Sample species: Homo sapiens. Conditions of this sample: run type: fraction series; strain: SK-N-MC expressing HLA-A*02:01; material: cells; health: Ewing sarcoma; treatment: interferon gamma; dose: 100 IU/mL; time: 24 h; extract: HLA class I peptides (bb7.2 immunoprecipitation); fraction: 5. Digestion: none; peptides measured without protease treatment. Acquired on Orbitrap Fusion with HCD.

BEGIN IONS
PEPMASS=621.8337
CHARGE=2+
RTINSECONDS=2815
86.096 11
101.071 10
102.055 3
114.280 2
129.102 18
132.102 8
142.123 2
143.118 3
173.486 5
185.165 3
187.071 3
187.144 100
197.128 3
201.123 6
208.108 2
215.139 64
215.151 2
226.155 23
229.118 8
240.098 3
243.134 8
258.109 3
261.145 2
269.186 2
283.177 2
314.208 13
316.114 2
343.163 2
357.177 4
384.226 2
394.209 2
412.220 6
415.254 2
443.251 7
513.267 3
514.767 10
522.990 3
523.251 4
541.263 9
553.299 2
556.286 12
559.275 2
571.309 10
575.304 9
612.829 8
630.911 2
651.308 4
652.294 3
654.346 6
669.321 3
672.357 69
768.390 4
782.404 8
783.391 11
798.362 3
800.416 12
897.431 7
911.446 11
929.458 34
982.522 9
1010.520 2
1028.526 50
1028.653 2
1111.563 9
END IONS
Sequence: TLVEQPKGEEL
P(correct): 99%
Could also be: none found
Precursor error: +2.0 ppm; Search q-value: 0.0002; Protein: Low density lipoprotein receptor adapter protein 1 (LDLRAP1, Q5SW96); Position in protein: 56-66; Taxon: Homo sapiens; Neutral mass: 1241.653 Da; Order taken from the database: T1-L2, K7-E9
Peak assignments:
imm. L/I: 86.096
imm. Q: 101.071
imm. E: 102.055
y1: 132.102
int. GE: 187.071
a2: 187.144
b2-H2O: 197.128
int. VE-CO: 201.123
b2: 215.139
int. PK: 226.155
int. VE: 229.118
int. EQ-H2O: 240.098
y2-H2O: 243.134
int. EQ: 258.109
y2: 261.145
int. PKG: 283.177
b3: 314.208
int. GEE: 316.114
int. VEQ: 357.177
int. PKGE: 412.220
a4: 415.254
b4: 443.251
y9++: 514.767
int. PKGEE: 541.263
b5-H2O: 553.299
b10++: 556.286
b5: 571.309
y5: 575.304
precursor-H2O++: 612.829
y6-H2O: 654.346
y6: 672.357
y7-H2O: 782.404
y7-NH3: 783.391
y7: 800.416
y8-H2O: 911.446
y8: 929.458
b9: 982.522
y9-H2O: 1010.520
y9: 1028.526
b10: 1111.563